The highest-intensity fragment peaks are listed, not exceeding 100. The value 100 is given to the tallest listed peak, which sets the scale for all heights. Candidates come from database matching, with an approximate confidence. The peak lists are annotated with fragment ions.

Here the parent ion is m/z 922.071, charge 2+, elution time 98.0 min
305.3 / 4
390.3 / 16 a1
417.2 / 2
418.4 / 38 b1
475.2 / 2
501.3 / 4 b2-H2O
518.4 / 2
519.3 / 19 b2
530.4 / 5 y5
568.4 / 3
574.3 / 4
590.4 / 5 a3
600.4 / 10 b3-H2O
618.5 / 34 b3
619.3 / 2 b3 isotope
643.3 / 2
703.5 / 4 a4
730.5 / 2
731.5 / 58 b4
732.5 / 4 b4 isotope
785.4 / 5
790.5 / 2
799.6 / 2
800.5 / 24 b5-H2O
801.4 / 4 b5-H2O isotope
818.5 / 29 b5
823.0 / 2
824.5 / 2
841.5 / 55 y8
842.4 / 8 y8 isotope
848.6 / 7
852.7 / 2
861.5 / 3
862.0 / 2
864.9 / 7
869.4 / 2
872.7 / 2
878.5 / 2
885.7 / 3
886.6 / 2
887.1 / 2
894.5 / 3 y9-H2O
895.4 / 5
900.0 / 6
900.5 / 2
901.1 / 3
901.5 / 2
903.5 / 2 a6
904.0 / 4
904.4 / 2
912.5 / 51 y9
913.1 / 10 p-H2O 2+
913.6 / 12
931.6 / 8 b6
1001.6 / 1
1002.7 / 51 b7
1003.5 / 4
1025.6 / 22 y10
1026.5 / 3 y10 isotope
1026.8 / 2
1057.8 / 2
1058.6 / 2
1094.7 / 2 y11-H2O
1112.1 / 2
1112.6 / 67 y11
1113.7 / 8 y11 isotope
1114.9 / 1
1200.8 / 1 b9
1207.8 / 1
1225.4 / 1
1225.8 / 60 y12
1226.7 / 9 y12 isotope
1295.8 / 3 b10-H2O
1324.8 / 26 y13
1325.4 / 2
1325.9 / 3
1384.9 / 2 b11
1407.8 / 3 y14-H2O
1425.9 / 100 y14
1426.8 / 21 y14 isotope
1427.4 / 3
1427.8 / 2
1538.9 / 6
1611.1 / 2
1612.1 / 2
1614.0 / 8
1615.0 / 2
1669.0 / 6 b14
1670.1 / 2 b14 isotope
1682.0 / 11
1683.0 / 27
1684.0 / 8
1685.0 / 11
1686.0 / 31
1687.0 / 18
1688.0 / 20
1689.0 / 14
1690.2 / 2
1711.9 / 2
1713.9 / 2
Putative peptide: [+304.2071]-ITVLSIAPTIANAVR
Estimated confidence: 99%
Also possible: none in contention
Modifications: a TMTpro tag on the N-terminus; Chemical formula: C77[13C]7H148N20[15N]2O23; Calculated monoisotopic mass: 1842.1263 Da; Explained intensity: 73%; Protein match: Ribose-phosphate pyrophosphokinase (prs, A0A291QA31); Protein positions: 295-309; Order not fixed by the main ion series: P8-T9, N12-V14

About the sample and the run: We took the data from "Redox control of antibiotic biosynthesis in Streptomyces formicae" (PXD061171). The sample derives from Streptomyces formicae. Proteins were digested with trypsin. Tandem mass spectra were obtained on Orbitrap Eclipse by means of CID fragmentation. Fragments were measured at unit resolution, so match them within 0.5 m/z.